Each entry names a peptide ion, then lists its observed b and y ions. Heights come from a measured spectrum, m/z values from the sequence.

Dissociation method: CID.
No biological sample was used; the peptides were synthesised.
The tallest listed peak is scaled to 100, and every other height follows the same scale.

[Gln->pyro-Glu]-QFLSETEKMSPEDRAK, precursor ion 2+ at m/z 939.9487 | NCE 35
372.19 6 b3
374.25 31 y3
459.22 11 b4
467.23 1 y8++
473.73 1 b8++
489.28 22 y4
531.27 4 y9++
539.25 1 b9++
582.77 4 b10++
588.27 9 b5
595.80 1 y10++
618.32 2 y5
646.32 21 y11++
689.31 16 b6
695.81 1 b12++
710.84 12 y12++
715.37 70 y6
753.33 3 b13++
754.36 17 y13++
802.41 100 y7
810.90 10 y14++
818.36 8 b7
831.38 15 b14++
866.90 32 b15++
884.43 2 y15++
933.45 15 y8
946.45 2 b8
1061.54 47 y9
1077.49 36 b9
1164.52 28 b10
1190.58 18 y10
1261.58 1 b11
1291.63 20 y11
1390.62 13 b12
1420.67 4 y12
1505.65 25 b13
1507.71 5 y13
1732.78 1 b15

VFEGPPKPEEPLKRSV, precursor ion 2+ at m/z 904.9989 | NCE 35
361.22 4 y3
489.31 3 y4
491.26 1 b9++
527.80 3 y9++
530.26 2 b5
591.85 3 y10++
640.37 7 y11++
688.90 61 y12++
699.45 43 y6
717.41 57 y13++
724.89 1 b13++
755.41 8 b7
781.93 27 y14++
802.94 12 b14++
828.49 20 y7
846.46 9 b15++
855.46 49 y15++
957.54 1 y8
981.50 9 b9
1054.59 100 y9
1110.55 16 b10
1182.68 4 y10
1279.74 14 y11
1320.68 3 b12
1376.79 7 y12
1433.81 4 y13
1448.78 5 b13
1562.85 1 y14

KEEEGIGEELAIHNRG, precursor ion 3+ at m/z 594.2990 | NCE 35
232.14 2 y2
242.12 16 y4++
258.14 3 b2
258.62 2 b4++
298.67 16 y5++
334.19 12 y6++
346.18 29 y3
372.18 2 b7++
387.19 2 b3
390.73 21 y7++
455.25 10 y8++
483.24 91 y4
501.22 6 b9++
516.23 3 b4
519.77 3 y9++
548.28 22 y10++
557.77 8 b10++
573.25 3 b5
596.33 3 y5
604.82 2 y11++
633.33 26 y12++
667.36 51 y6
686.34 12 b6
697.85 19 y13++
718.36 17 b13++
743.36 4 b7
762.38 47 y14++
775.38 2 b14++
780.45 15 y7
826.90 100 y15++
872.40 10 b8
909.49 6 y8
1001.44 29 b9
1038.53 1 y9
1095.55 6 y10
1114.53 8 b10
1185.56 15 b11
1298.65 6 b12

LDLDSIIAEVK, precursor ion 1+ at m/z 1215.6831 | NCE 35
446.26 29 y4
457.23 16 b4
544.26 13 b5
559.34 36 y5
657.35 32 b6
672.43 7 y6
759.46 70 y7
770.43 13 b7
841.47 19 b8
874.49 8 y8
970.51 26 b9
987.57 100 y9
1069.58 99 b10
1102.60 6 y10